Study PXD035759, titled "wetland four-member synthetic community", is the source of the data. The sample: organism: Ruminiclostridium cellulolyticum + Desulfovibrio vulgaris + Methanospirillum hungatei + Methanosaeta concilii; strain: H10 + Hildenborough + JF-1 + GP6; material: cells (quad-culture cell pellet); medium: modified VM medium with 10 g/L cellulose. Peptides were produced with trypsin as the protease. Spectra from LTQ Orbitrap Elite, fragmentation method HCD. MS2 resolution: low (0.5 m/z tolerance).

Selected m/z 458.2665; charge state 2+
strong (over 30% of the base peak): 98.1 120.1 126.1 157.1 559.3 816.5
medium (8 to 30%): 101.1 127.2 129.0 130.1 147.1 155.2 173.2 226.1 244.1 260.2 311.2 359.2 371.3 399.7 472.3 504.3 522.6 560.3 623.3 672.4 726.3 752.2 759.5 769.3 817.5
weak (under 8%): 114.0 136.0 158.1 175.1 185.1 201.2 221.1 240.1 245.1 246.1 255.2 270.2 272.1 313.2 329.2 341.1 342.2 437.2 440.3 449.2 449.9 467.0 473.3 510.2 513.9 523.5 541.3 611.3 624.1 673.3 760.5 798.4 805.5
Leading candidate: VGSISLSPR - 0.99
PTMs: none
Chemical formula: C39H70N12O13
Error: -0.1 ppm
Explained intensity: 45%
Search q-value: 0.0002
Protein match: Glutamine-dependent NAD(+) synthetase (nadE, B8I0I2)
Residues: 613-621
Measured neutral mass: 914.518 Da
Stretches of unproven order: none
Assignments: 129.0 -> a2, 157.1 -> b2, 175.1 -> y1, 226.1 -> b3-H2O, 244.1 -> b3, 255.2 -> y2-NH3, 272.1 -> y2, 329.2 -> a4, 341.1 -> y3-H2O, 359.2 -> y3, 472.3 -> y4, 473.3 -> y4+i, 541.3 -> y5-H2O, 559.3 -> y5, 560.3 -> y5+i, 672.4 -> y6, 673.3 -> y6+i, 759.5 -> y7, 760.5 -> y7+i, 816.5 -> y8, 817.5 -> y8+i